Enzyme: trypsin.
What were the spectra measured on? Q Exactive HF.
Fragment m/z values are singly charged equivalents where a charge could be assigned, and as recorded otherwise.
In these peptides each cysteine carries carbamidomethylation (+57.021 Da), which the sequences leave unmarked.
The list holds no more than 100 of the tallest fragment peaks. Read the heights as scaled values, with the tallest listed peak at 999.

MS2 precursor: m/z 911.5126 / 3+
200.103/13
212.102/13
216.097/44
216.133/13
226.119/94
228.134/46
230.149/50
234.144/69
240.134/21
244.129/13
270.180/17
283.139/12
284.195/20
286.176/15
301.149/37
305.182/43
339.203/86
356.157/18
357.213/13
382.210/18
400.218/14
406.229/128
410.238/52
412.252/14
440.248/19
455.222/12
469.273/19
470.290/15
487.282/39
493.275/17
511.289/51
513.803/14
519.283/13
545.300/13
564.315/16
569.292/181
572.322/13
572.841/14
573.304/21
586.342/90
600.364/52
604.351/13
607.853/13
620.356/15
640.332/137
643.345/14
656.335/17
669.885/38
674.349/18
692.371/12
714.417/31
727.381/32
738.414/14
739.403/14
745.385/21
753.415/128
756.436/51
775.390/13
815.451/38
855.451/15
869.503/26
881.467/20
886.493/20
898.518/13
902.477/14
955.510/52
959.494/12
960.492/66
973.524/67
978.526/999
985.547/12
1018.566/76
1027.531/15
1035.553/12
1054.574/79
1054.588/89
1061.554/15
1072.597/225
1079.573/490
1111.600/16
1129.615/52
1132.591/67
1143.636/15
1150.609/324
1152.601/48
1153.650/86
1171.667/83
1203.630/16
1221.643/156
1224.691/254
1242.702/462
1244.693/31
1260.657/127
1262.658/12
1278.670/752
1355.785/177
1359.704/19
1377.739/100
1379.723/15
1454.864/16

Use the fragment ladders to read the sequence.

A precursor at m/z 911.5126 with charge 3+ means a neutral mass of 2731.516 Da.

y ladder, read from the C-terminal end, beginning with water plus a proton (19.018):
y2 234.144: +215.126 = maybe K + S; order not shown
y3 305.182: +71.038 = A
y4 406.229: +101.047 = T
y5 569.292: +163.063 = Y
y6 640.332: +71.040 = A
y7 753.415: +113.083 = L/I
y8 881.467: +128.052 = Q
y9 978.526: +97.059 = P
y10 1079.573: +101.047 = T
y11 1150.609: +71.036 = A
y12 1221.643: +71.034 = A
y13 1278.670: +57.027 = G
y14 1377.739: +99.069 = V
What is left from the last y ion to MH+: 1354.78 = a gap that this step does not resolve

The b series goes from the N-terminus, and its starting value is a proton (1.007):
b2 230.149: +229.142 = maybe K + T; order not shown
b? 487.282: +257.133 = maybe A + W, or E + K, or R + T; order not shown
b? 600.364: +113.082 = L/I
b? 714.417: +114.053 = N
b? 815.451: +101.034 = T
b? 886.493: +71.042 = A
b? 973.524: +87.031 = S
b? 1072.597: +99.073 = V
b? 1171.667: +99.070 = V
b? 1242.702: +71.035 = A
b? 1355.785: +113.083 = L/I
b? 1454.864: +99.079 = V

What the steps support is <gap 229.142><gap 257.133>LNTASVVALVGAATPQLAYTA<gap 215.126>; they leave the rest open. Any L could be I.

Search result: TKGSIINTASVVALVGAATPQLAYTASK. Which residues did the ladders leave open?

The gap of 229.142 is TK, calculated 229.143.
The gap of 257.133 is GSI, calculated 257.138.
The gap of 215.126 is SK, calculated 215.127.
The peptide's calculated mass is 2731.512 Da.

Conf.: 0.99
Peak identities: {"y9": 978.53, "y13": 1278.67, "y10": 1079.57, "b13": 1242.70, "y11": 1150.61, "b13-H2O": 1224.69, "b11": 1072.60, "y5": 569.29, "b14": 1355.79, "y12": 1221.64, "y6": 640.33, "y7": 753.42, "y4": 406.23, "y13-H2O": 1260.66, "y14": 1377.74, "internal-PQ": 226.12, "b12(2+)": 586.34, "b11-H2O": 1054.59, "b12-H2O": 1153.65, "internal-PQL": 339.20, "b12": 1171.67, "y2": 234.14, "b10": 973.52, "y11-H2O": 1132.59, "b6": 600.36, "internal-PQLA": 410.24, "b10-H2O": 955.51, "b16(2+)": 756.44, "b2": 230.15, "internal-IN": 228.13, "internal-NT": 216.10, "y3": 305.18, "b5": 487.28, "b14-NH3(2+)": 669.89, "b8": 815.45, "internal-GAAT": 301.15, "b7": 714.42, "b19-NH3(2+)": 869.50, "internal-PQLAY": 573.30, "y8": 881.47, "internal-VAL": 284.20, "b9": 886.49, "internal-TPQL": 440.25, "b5-H2O": 469.27, "y14-H2O": 1359.70, "internal-PQLAYT": 674.35, "internal-VVA": 270.18, "b15": 1454.86, "y12-H2O": 1203.63, "internal-SVV": 286.18, "y10-H2O": 1061.55, "internal-INTA": 400.22, "internal-AAT": 244.13, "internal-GAA": 200.10, "y2-H2O": 216.13, "internal-ASVV": 357.21}